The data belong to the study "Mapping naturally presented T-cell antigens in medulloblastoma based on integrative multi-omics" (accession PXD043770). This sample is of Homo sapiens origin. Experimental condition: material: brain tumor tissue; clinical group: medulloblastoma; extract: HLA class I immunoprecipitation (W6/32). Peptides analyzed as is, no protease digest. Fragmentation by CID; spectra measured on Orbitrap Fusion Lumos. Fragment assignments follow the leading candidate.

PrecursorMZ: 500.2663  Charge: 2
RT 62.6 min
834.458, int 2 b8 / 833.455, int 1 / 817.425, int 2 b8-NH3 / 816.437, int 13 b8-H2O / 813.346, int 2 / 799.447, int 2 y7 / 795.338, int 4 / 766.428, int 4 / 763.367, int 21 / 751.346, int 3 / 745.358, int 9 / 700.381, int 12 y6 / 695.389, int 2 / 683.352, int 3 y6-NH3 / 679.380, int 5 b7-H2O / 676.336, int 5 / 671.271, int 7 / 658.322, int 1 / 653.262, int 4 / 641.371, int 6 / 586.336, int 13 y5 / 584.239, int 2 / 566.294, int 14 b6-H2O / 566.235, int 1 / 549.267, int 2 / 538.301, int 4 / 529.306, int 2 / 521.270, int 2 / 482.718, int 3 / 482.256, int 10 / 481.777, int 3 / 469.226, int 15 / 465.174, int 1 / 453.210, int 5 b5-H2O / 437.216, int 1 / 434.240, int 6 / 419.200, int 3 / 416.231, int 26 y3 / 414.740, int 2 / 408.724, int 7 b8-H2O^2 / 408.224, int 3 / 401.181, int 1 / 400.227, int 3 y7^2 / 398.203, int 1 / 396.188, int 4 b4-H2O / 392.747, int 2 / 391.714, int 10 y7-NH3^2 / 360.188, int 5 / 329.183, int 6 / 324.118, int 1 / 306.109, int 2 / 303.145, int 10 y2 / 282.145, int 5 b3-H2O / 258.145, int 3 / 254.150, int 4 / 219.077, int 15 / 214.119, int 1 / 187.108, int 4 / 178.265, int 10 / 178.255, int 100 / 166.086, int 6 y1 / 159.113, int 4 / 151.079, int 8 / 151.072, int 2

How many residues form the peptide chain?
Residues: 9.

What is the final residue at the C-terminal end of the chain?
That is phenylalanine (F).

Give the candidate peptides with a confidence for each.
EAVNGILHF (near certain)